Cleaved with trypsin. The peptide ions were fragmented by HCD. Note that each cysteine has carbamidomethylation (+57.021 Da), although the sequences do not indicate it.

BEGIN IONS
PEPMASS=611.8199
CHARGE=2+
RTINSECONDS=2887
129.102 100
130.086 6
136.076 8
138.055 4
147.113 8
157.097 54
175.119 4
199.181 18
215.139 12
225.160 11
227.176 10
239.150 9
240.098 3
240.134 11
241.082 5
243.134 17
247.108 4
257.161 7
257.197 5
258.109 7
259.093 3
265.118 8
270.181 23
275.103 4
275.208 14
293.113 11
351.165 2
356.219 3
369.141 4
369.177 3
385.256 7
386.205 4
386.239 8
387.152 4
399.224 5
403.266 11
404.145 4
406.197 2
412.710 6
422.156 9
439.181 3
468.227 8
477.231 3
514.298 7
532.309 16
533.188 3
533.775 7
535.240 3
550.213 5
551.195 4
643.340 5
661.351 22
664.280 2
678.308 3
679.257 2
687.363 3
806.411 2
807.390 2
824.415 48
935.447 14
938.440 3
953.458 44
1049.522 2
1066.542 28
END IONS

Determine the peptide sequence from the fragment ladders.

Charge 2+ and m/z 611.8199 put the neutral mass of the precursor at 1221.625 Da.

The y series is read from the C-terminus and starts from water plus a proton (19.018):
y1 147.113: +128.095 = K
y2 275.208: +128.095 = K
y3 403.266: +128.058 = Q
y4 532.309: +129.043 = E
y5 661.351: +129.042 = E
y6 824.415: +163.064 = Y
y7 953.458: +129.043 = E
y8 1066.542: +113.084 = L/I
The gap from the last y ion to the whole peptide (MH+) is 156.09, which corresponds to perhaps R, or G + V (order unknown)

Series: b; read from: N-terminus; start: a proton (1.007):
b 157.097: +156.090 = perhaps R, or G + V (order unknown)
b 270.181: +113.084 = L/I
b 399.224: +129.043 = E

The steps fix (156.090 Da)LEYEEQKK, where a mass stands for residues that they leave open. Read L as L or I.

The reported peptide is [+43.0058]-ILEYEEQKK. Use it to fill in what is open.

The gap of 156.090 is [+43.0058]-I, calculated 156.090.
Calculated mass 1221.624 Da; observed 1221.625 Da.

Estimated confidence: 99%
Assignments:
mz,ion
129.102,a1
157.097,b1
824.415,y6
953.458,y7
1066.542,y8
270.181,b2
661.351,y5
243.134,LE internal
532.309,y4
935.447,y7-H2O
275.208,y2
215.139,LE-CO internal
403.266,y3
293.113,EY internal
422.156,EYE internal
147.113,y1
136.076,immonium Y
468.227,y7-H2O++
386.239,y3-NH3
265.118,EY-CO internal
514.298,y4-H2O
533.775,y8++
385.256,y3-H2O
258.109,EQ internal
257.161,QK internal
130.086,y1-NH3
412.710,y6++
257.197,y2-H2O
550.213,YEEQ internal
399.224,b3
643.340,y5-H2O
241.082,EE-H2O internal
404.145,EYE-H2O internal
387.152,EEQ internal
369.141,EEQ-H2O internal
386.205,EQK internal
275.103,EY-H2O internal
551.195,EYEE internal
477.231,y7++
535.240,LEYE internal
259.093,EE internal
240.098,EQ-H2O internal
806.411,y6-H2O
406.197,LEY internal
1049.522,y8-NH3
807.390,y6-NH3